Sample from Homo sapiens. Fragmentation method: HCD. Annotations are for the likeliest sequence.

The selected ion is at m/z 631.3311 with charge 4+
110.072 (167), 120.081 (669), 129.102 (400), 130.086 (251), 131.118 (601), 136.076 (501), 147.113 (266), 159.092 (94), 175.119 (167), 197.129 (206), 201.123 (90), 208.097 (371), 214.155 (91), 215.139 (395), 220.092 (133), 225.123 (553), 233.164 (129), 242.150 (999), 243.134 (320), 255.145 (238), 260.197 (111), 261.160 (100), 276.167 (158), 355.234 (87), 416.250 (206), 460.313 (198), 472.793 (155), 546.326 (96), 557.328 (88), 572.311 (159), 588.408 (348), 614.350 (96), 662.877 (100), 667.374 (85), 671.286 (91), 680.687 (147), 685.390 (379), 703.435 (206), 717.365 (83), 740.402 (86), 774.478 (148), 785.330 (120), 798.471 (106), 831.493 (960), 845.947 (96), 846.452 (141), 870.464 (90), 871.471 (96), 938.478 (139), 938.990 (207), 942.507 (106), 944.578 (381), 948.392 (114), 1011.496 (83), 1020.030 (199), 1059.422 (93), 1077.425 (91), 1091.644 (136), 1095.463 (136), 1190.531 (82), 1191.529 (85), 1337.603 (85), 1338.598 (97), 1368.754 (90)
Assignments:
147.113 y1 +K
260.197 y2 +L
460.313 y4 +SL
588.408 y5 +K
703.435 y6 +N(+0.98)
774.478 y7 +A
831.493 y8 +G
416.250 y8 2+
944.578 y9 +L
472.793 y9 2+
1091.644 y10 +F
546.326 y10 2+
1368.754 y13 +GGY
845.947 y16 2+ +GHQ
1020.030 y19 2+ +YGQ
242.150 b2 +LQ
355.234 b3 +L
129.102 y1-H2O
130.086 y1-NH3
740.402 y14-NH3 2+
225.123 b2-NH3
214.155 a2
201.123 int SL
215.139 int LE-CO
233.164 int FL-CO
243.134 int LE
261.160 int FL
110.072 immonium H
120.081 immonium F
136.076 immonium Y
846.452 y16 2+ isotope
Candidates:
- LQLEYGQGHQGGYFLGAN(+0.98)KSLLK: confident
Elemental formula: C115H176N30O34 | Share of listed intensity explained: 64% | Backbone bonds with an ion: 14 of 22 | Protein: Mitogen-activated protein kinase kinase kinase kinase 3 (MAP4K3, Q8IVH8) | Protein's organism: Homo sapiens | Observed mass: 2521.295 Da